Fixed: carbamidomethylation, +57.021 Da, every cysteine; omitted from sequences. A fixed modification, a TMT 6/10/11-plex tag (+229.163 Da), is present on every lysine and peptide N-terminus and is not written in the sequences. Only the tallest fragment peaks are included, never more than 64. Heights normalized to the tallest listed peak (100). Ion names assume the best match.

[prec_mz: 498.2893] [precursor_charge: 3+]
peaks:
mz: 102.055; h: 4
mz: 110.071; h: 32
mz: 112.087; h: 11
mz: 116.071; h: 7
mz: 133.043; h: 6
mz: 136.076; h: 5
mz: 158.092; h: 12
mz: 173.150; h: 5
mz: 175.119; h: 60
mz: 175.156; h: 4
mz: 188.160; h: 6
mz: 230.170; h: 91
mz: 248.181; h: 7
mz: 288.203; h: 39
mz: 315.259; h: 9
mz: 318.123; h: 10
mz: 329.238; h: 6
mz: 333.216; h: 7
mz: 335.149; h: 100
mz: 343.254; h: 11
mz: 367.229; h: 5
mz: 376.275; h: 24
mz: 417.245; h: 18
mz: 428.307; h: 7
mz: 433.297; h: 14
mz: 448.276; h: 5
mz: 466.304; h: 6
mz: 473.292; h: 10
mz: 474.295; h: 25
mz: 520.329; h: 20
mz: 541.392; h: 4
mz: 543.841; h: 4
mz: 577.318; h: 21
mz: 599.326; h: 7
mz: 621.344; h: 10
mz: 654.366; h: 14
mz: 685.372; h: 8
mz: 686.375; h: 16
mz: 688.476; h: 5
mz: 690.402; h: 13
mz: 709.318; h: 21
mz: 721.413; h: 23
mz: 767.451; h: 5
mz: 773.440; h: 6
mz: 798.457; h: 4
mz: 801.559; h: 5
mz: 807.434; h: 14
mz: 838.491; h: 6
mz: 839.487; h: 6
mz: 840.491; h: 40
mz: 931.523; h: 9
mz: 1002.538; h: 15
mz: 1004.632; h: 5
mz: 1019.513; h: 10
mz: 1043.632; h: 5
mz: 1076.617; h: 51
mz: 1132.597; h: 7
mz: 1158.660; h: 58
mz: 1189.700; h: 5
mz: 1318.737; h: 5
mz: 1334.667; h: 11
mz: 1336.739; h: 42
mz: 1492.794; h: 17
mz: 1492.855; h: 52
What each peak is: 175.12 [y1], 417.25 [y3], 688.48 [b2], 801.56 [b3], 1076.62 [b5], 1189.70 [b6], 1318.74 [b7], 158.09 [y1-NH3], 1492.86 [precursor], 102.06 [immonium E], 112.09 [immonium R-NH3], 133.04 [immonium C(cam)], 230.17 [whole tag]
Proposed sequence: TKLCDLER
Posterior probability: 90%
Mods: only the fixed ones | Formula: C58[13C]8H115N15[15N]2O19S | Error: -1.6 ppm | Explained intensity: 30% | Cleavages seen: 5 of 7 | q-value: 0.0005 | Organism: Homo sapiens | Residues whose order the peaks leave open: T1-K2, C4-D5

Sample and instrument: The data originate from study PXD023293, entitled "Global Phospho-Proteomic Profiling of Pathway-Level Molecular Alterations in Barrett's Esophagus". Organism of origin: Homo sapiens. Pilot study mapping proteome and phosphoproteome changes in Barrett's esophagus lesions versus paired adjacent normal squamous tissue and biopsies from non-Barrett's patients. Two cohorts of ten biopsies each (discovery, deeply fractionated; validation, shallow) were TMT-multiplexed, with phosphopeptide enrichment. The peptides result from digestion with trypsin. The instrument in this experiment was Q Exactive HF-X. Fragments with a clear isotope pattern were recalculated as singly charged ions.